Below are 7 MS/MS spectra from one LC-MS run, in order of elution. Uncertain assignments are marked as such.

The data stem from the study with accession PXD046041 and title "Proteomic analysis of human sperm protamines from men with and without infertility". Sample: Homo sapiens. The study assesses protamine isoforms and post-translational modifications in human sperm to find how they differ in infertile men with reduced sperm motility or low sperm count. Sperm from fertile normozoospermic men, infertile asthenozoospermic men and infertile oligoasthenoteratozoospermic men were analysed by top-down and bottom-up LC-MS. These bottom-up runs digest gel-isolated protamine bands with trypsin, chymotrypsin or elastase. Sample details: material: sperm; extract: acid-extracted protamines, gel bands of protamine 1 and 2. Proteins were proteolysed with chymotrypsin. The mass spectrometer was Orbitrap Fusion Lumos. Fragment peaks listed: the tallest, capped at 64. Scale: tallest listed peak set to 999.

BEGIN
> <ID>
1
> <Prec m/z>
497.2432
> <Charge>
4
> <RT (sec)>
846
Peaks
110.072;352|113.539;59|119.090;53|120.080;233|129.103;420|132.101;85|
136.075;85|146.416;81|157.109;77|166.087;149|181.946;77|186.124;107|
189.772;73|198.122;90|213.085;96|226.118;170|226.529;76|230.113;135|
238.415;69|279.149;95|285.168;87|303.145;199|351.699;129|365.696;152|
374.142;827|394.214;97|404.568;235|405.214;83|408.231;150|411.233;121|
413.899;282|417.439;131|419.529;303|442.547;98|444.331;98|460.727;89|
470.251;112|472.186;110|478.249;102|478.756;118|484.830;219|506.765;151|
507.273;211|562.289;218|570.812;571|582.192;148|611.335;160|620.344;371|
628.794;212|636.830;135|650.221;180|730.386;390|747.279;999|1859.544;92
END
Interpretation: RQKTSEPQGKVPC[Carbamidomethyl]GEHF selected as M+1
Est. probability: 85%
Runners-up: n/a
PTMs: carbamidomethylation on C13
Theoretical neutral mass: 1983.9585 Da
Observed mass: 1984.944 Da (M+1 peak)
Residues the ladder does not order: R1-Q2, K3-E6, P7-Q8, P12-E15
Identified fragments:
- 166.087: y(1)
- 303.145: y(2)
- 285.168: b(2)
- 730.386: b(6)
- 365.696: b(6)^2+
- 478.249: b(8)^2+
- 506.765: b(9)^2+
- 570.812: b(10)^2+
- 620.344: b(11)^2+
- 413.899: b(11)^3+
- 405.214: b(7)-H2O^2+
- 611.335: b(11)-H2O^2+
- 411.233: internal PQGK
- 110.072: immonium H
- 120.080: immonium F

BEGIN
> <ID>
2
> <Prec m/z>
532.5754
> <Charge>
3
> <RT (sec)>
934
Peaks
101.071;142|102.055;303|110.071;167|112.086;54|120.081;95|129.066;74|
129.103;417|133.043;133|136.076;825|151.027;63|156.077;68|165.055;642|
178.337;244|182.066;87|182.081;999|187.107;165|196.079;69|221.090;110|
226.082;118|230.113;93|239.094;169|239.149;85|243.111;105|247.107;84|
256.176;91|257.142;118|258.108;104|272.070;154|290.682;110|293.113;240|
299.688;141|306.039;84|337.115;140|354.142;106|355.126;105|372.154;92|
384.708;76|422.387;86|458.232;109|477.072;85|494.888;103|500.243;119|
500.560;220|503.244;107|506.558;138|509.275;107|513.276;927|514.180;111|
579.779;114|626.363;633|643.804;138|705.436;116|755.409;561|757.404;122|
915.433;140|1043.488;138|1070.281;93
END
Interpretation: VRQEIEC[Carbamidomethyl]QNQEY
Est. probability: 99%
Runners-up: n/a
PTMs: carbamidomethylation on C7
Theoretical neutral mass: 1594.7046 Da
Precursor mass error: -0.1 ppm
Observed mass: 1594.704 Da
Residues the ladder does not order: V1-R2, Q3-E4, N9-E11
Identified fragments:
- 182.081: y(1)
- 256.176: b(2)
- 513.276: b(4)
- 257.142: b(4)^2+
- 626.363: b(5)
- 755.409: b(6)
- 915.433: b(7)
- 1043.488: b(8)
- 293.113: y(2)-H2O
- 239.149: b(2)-NH3
- 120.081: b(2)-NH3^2+
- 230.113: internal QE-CO
- 258.108: internal QE
- 354.142: internal NQE-H2O
- 372.154: internal NQE
- 101.071: immonium Q
- 102.055: immonium E
- 112.086: immonium R-NH3
- 133.043: immonium C(cam)
- 136.076: immonium Y

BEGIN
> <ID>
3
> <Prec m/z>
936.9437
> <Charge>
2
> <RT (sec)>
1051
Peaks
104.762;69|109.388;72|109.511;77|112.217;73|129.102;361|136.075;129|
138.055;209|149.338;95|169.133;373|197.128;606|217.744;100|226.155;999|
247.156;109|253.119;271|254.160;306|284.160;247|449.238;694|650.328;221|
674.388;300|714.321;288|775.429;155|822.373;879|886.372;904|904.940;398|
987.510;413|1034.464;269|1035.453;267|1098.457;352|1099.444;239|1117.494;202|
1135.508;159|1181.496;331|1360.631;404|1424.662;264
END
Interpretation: PRPTM[Oxidation]DGDPDTPKPVSF
Est. probability: 90%
Runners-up: n/a
PTMs: oxidation on M5
Theoretical neutral mass: 1871.8724 Da
Precursor mass error: +0.3 ppm
Observed mass: 1871.873 Da
Residues the ladder does not order: P1-R2, P3-D6, G7-D8, P9-D10, P12-K13, P14-V15, S16-F17
Identified fragments:
- 253.119: y(2)
- 449.238: y(4)
- 674.388: y(6)
- 775.429: y(7)
- 987.510: y(9)
- 254.160: b(2)
- 714.321: b(6)
- 886.372: b(8)
- 1098.457: b(10)
- 1424.662: b(13)
- 650.328: b(6)-CH4SO
- 822.373: b(8)-CH4SO
- 1181.496: b(11)-H2O
- 904.940: p-CH4SO^2+
- 284.160: internal PVS

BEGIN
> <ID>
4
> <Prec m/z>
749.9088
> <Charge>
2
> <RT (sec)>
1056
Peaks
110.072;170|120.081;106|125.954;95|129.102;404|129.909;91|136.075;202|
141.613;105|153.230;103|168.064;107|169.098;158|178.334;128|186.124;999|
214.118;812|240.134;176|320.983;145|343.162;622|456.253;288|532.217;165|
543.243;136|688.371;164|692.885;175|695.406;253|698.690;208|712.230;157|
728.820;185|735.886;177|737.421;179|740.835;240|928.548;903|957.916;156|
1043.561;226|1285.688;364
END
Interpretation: NVEIDPEIQKVKS
Est. probability: 90%
Runners-up: n/a
PTMs: none
Theoretical neutral mass: 1497.8039 Da
Precursor mass error: -0.6 ppm
Observed mass: 1497.803 Da
Residues the ladder does not order: P6-S13
Identified fragments:
- 928.548: y(8)
- 1043.561: y(9)
- 1285.688: y(11)
- 692.885: y(12)^2+
- 214.118: b(2)
- 343.162: b(3)
- 456.253: b(4)
- 688.371: b(12)-H2O^2+
- 186.124: a(2)
- 695.406: internal PEIQKV

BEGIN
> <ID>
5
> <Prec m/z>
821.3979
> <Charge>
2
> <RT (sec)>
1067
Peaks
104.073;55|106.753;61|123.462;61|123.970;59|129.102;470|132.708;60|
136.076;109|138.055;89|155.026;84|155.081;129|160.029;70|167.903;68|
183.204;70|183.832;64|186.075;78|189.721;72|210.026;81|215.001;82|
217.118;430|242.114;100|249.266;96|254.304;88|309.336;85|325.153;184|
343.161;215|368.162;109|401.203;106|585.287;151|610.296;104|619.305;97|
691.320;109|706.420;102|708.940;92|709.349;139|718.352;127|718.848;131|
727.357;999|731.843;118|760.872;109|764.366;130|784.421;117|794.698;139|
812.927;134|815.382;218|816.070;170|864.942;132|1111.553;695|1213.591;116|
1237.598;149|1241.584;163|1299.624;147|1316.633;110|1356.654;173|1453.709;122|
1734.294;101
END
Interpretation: STPGSTPSRWPSPSPT
Est. probability: 90%
Runners-up: n/a
PTMs: none
Theoretical neutral mass: 1640.7794 Da
Precursor mass error: +1.1 ppm
Observed mass: 1640.781 Da
Residues the ladder does not order: S1-T2, S5-T6, P7-W10, P11-S12, P13-S14, P15-T16
Identified fragments:
- 217.118: y(2)
- 401.203: y(4)
- 585.287: y(6)
- 1111.553: y(10)
- 1299.624: y(12)
- 1356.654: y(13)
- 1453.709: y(14)
- 727.357: y(14)^2+
- 343.161: b(4)
- 1241.584: b(12)
- 718.352: y(14)-H2O^2+
- 718.848: y(14)-NH3^2+
- 325.153: b(4)-H2O
- 1213.591: a(12)
- 155.081: internal PG
- 242.114: internal PGS

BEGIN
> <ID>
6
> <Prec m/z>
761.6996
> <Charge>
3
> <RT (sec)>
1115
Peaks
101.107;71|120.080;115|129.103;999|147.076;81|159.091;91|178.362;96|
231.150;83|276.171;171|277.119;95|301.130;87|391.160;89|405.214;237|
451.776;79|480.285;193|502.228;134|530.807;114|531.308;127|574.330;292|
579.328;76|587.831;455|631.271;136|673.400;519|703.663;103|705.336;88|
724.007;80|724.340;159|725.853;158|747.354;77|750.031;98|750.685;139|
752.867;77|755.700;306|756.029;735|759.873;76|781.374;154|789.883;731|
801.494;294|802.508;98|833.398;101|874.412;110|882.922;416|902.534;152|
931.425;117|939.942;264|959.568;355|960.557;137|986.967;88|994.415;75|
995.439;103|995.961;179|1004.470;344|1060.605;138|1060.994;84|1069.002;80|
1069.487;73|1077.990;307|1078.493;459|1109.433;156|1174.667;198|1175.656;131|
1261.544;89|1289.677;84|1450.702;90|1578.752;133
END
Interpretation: no reliable match
Observed mass: 2282.077 Da

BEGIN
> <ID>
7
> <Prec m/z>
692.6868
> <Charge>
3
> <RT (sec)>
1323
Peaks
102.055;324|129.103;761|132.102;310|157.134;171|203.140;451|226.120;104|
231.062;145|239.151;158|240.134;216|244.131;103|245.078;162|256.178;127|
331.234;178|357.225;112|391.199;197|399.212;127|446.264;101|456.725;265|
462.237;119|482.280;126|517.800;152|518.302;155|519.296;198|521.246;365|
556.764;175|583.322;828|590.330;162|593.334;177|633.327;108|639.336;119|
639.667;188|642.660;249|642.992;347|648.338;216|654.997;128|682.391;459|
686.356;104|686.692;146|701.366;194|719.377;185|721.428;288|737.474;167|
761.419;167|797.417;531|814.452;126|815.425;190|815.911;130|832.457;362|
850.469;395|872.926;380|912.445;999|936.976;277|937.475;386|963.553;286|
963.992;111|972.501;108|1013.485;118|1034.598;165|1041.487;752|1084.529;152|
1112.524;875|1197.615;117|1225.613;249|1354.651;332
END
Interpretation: VRTPEVDDEALEKFDKAL selected as M+1
Est. probability: 90%
Runners-up: n/a
PTMs: none
Theoretical neutral mass: 2074.0582 Da
Observed mass: 2075.039 Da (M+1 peak)
Residues the ladder does not order: V1-R2, P4-E5
Identified fragments:
- 132.102: y(1)
- 203.140: y(2)
- 331.234: y(3)
- 446.264: y(4)
- 593.334: y(5)
- 721.428: y(6)
- 850.469: y(7)
- 963.553: y(8)
- 482.280: y(8)^2+
- 1034.598: y(9)
- 517.800: y(9)^2+
- 256.178: b(2)
- 357.225: b(3)
- 583.322: b(5)
- 682.391: b(6)
- 797.417: b(7)
- 399.212: b(7)^2+
- 912.445: b(8)
- 456.725: b(8)^2+
- 1041.487: b(9)
- 521.246: b(9)^2+
- 1112.524: b(10)
- 556.764: b(10)^2+
- 1225.613: b(11)
- 1354.651: b(12)
- 872.926: b(15)^2+
- 936.976: b(16)^2+
- 972.501: b(17)^2+
- 832.457: y(7)-H2O
- 239.151: b(2)-NH3
- 1084.529: a(10)
- 1197.615: a(11)
- 686.356: p-H2O^3+
- 686.692: p-NH3^3+
- 231.062: internal DD
- 244.131: internal DK
- 245.078: internal DE
- 391.199: internal KFD
- 462.237: internal FDKA
- 518.302: internal LEKF
- 519.296: internal KFDK
- 102.055: immonium E
- 937.475: b(16)^2+ iso1